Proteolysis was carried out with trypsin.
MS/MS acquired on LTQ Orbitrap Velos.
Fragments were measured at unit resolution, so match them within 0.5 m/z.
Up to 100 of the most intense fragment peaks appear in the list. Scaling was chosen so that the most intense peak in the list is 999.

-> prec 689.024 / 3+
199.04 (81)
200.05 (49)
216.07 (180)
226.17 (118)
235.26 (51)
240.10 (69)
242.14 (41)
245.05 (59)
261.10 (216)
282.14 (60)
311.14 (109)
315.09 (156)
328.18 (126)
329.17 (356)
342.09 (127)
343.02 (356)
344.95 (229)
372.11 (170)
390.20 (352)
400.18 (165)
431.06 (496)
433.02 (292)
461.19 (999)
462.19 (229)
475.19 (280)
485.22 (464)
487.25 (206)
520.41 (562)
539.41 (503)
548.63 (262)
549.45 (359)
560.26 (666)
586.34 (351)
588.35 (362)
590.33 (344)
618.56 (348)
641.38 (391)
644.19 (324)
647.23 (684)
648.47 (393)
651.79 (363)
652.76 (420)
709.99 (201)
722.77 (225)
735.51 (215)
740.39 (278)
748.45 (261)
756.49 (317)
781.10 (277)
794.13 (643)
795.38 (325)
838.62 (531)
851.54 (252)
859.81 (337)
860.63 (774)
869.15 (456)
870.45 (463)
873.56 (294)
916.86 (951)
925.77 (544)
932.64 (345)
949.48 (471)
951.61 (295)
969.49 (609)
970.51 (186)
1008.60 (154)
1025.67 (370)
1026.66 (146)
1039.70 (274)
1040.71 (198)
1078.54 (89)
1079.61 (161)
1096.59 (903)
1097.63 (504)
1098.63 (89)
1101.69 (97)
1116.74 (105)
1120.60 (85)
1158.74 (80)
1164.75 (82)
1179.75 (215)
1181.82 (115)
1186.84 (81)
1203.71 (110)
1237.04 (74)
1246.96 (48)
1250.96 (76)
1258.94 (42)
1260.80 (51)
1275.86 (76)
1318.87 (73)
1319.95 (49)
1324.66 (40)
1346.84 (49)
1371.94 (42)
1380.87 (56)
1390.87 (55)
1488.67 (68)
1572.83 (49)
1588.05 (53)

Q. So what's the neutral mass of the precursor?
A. 2064.050 Da, the result of (m/z minus 1.00728) times 3.

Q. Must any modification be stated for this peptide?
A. No.

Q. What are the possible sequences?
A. SQIASVVANVFSNTSVAENK [99%]

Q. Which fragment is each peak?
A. 199.04 (b2-NH3), 216.07 (b2), 261.10 (y2), 311.14 (b3-H2O), 329.17 (b3), 372.11 (y3-H2O), 390.20 (y3), 400.18 (b4), 461.19 (y4), 462.19 (y4 isotope), 475.19 (y9(2+)), 485.22 (b10(2+)), 487.25 (b5), 548.63 (y10(2+)), 560.26 (y5), 586.34 (b6), 647.23 (y6), 709.99 (b14(2+)), 740.39 (y14(2+)), 748.45 (y7), 756.49 (b8), 781.10 (y15-H2O(2+)), 838.62 (b17(2+)), 869.15 (y17(2+)), 870.45 (b9), 925.77 (y18(2+)), 949.48 (y9), 969.49 (b10), 970.51 (b10 isotope), 1096.59 (y10), 1097.63 (y10 isotope), 1203.71 (b12), 1488.67 (b15-NH3)

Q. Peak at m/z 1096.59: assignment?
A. The ion y10 accounts for m/z 1096.59: the last 10 residues (FSNTSVAENK), charge 1+.